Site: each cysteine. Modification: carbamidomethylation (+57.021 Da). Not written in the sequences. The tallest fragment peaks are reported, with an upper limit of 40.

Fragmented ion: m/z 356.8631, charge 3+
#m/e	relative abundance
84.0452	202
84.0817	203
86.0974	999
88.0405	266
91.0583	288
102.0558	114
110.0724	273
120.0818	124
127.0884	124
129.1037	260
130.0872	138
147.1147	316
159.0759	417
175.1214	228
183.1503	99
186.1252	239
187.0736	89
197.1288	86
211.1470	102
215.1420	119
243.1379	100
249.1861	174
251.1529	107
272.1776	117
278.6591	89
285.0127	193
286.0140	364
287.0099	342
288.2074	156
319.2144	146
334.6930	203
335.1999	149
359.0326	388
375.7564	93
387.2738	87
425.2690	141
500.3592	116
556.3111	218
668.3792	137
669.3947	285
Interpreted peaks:
* 175.1214 = y1
* 288.2074 = y2
* 425.2690 = y3
* 556.3111 = y4
* 278.6591 = y4 2+
* 669.3947 = y5
* 335.1999 = y5 2+
* 187.0736 = b2
* 88.0405 = a1
* 159.0759 = a2
* 86.0974 = imm L/I
* 110.0724 = imm H
Peptide call: DANVLMHLR, 0.99
Calculated mass: 1067.5546 Da
Precursor error: +12.0 ppm
Cleavages seen: 6 of 8
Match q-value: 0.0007
From protein: tRNA (guanine(27)-N(2))-dimethyltransferase (TRMT1L, Q7Z2T5)
Location: 357-365
Termini: one end was not made by the enzyme
Order taken from the database: D1-A2, N3-V4

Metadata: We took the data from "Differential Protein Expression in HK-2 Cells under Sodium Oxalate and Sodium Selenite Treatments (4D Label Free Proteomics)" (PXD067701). Organism of origin: Homo sapiens. Recorded for this sample: strain: HK-2; material: cells. Proteins were proteolysed with trypsin. Mass spectrometer Q Exactive, fragmentation HCD.